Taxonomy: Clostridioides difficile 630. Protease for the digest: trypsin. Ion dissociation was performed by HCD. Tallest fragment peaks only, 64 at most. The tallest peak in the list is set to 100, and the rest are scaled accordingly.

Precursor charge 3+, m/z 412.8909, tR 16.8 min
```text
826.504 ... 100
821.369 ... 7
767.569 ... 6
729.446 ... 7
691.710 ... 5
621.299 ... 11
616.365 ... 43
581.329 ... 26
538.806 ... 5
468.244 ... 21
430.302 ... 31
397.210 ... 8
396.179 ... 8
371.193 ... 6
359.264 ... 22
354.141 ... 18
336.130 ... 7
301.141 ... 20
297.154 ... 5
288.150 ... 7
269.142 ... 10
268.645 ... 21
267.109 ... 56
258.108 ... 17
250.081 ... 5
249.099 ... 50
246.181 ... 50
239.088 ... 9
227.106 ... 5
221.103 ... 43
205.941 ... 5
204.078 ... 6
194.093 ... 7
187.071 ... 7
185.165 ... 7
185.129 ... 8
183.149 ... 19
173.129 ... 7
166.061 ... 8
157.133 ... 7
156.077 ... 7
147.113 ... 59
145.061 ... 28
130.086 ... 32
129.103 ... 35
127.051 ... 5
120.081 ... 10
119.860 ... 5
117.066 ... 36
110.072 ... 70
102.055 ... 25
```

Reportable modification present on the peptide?
No, nothing to report.

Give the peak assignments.
147.113 is y1; 246.181 is y2; 359.264 is y3; 430.302 is y4; 616.365 is y6; 729.446 is y7; 826.504 is y8; 145.061 is b2; 621.299 is b6; 129.103 is y1-H2O; 130.086 is y1-NH3; 127.051 is b2-H2O; 117.066 is a2; 157.133 is int AI-CO; 185.129 is int AI; 187.071 is int GE; 249.099 is int EH-H2O; 258.108 is int GEA; 267.109 is int EH; 336.130 is int SEH-H2O; 354.141 is int SEH; 371.193 is int LGEA; 397.210 is int PLGE; 468.244 is int PLGEA; 581.329 is int PLGEAI; 102.055 is imm(E); 110.072 is imm(H)

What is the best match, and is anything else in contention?
GSEHPLGEAIVK
Estimated confidence: confident, 99%

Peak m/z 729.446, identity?
m/z 729.446 is labelled y7, which refers to the last 7 residues (LGEAIVK), charge 1+.